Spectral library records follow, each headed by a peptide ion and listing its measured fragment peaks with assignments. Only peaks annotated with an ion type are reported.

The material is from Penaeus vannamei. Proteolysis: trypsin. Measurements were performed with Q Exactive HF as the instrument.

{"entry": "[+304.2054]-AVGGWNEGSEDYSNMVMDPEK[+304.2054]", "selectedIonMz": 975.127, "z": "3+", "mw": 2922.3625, "mz_array": [104.053, 136.076, 202.082, 217.082, 227.103, 244.091, 245.076, 246.089, 251.101, 332.108, 333.122, 339.206, 376.242, 389.128, 447.318, 451.311, 475.311, 532.333, 580.354, 589.354, 677.406, 747.438, 775.433, 792.434, 889.475, 923.473, 1018.520, 1022.539, 1075.547, 1162.574, 1291.618, 1406.639, 1569.700], "intensity_array": [4.0, 29.1, 6.6, 2.5, 3.2, 2.3, 2.6, 3.8, 7.4, 4.5, 5.7, 10.7, 38.7, 4.2, 2.8, 29.3, 32.7, 8.9, 7.0, 9.6, 100.0, 6.4, 14.5, 16.4, 14.4, 24.3, 16.2, 10.9, 7.8, 5.2, 6.2, 12.6, 3.6], "ion": ["M immonium", "Y immonium", "internal-SN", "internal-SE", "internal-PE", "internal-NE", "internal-ED", "internal-NM", "internal-YS", "internal-SED", "internal-SNM", "y(3)++", "b(1)", "internal-GSED", "a(2)", "y(1)", "b(2)", "b(3)", "y(2)", "b(4)", "y(3)", "a(5)", "b(5)", "y(4)", "b(6)", "y(5)", "b(7)", "y(6)", "b(8)", "b(9)", "b(10)", "b(11)", "b(12)"]}
Certainty: 0.99

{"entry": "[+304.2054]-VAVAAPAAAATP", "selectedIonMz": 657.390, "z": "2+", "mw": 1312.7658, "mz_array": [199.108, 217.118, 270.144, 404.278, 475.318, 574.386, 645.421, 716.458, 884.549, 955.584], "intensity_array": [13.0, 28.5, 17.6, 29.3, 18.3, 20.7, 38.1, 100.0, 19.8, 12.0], "ion": ["y(2)-H2O", "y(2)", "y(3)-H2O", "b(1)", "b(2)", "b(3)", "b(4)", "b(5)", "b(7)", "b(8)"]}
Certainty: 0.99